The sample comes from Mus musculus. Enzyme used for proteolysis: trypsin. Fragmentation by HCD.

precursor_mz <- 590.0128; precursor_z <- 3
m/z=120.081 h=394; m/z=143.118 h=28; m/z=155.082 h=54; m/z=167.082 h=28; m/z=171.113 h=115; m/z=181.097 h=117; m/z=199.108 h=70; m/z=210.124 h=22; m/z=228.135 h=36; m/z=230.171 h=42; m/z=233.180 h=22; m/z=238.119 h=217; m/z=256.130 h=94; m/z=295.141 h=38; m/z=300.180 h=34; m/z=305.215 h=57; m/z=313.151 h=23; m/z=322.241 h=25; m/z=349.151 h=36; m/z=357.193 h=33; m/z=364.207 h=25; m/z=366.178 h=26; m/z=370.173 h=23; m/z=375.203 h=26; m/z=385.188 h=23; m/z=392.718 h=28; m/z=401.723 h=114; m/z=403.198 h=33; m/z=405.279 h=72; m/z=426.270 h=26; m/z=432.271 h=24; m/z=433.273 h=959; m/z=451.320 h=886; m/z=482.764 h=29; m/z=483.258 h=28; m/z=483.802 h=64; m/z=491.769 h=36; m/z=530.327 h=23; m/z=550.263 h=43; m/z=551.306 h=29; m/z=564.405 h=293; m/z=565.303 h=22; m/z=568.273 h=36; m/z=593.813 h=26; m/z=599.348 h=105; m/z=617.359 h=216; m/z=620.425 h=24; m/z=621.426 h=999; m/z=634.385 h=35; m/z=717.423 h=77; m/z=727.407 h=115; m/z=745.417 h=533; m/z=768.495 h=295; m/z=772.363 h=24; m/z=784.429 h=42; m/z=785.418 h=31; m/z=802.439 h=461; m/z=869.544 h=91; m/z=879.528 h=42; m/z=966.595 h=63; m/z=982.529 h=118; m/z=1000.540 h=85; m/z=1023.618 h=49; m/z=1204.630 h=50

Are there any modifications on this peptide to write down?
Yes. Present: a TMTpro tag on the N-terminus and a TMTpro tag on K11.

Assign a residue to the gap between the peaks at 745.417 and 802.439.
A difference of 57.022 is observed; it matches glycine (G), residue mass 57.021.

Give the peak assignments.
* 451.320 = y1 +K(+304.21)
* 564.405 = y2 +I
* 621.426 = y3 +G
* 768.495 = y4 +F
* 869.544 = y5 +T
* 966.595 = y6 +P
* 483.802 = y6(2+)
* 1023.618 = y7 +G
* 433.273 = b1 +(+304.21)-Q
* 530.327 = b2 +P
* 617.359 = b3 +S
* 745.417 = b4 +Q
* 802.439 = b5 +G
* 1000.540 = b7 +PT
* 1204.630 = b9 +FG
* 426.270 = y5-18(2+)
* 599.348 = b3-18
* 727.407 = b4-18
* 784.429 = b5-18
* 785.418 = b5-17
* 982.529 = b7-18
* 405.279 = a1
* 717.423 = a4
* 143.118 = internal-GI-28
* 155.082 = internal-GP
* 171.113 = internal-GI
* 181.097 = internal-PT-18
* 199.108 = internal-PT
* 238.119 = internal-GPT-18
* 256.130 = internal-GPT
* 295.141 = internal-PSQ-18
* 313.151 = internal-PSQ
* 370.173 = internal-PSQG
* 403.198 = internal-GPTF
* 568.273 = internal-PSQGPT
* 120.081 = imm(F)
* 305.215 = tag ion

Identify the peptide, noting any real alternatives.
(+304.21)-QPSQGPTFGIK(+304.21) - very strong, 99%

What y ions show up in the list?
y1, y2, y3, y4, y5, y6 and y7.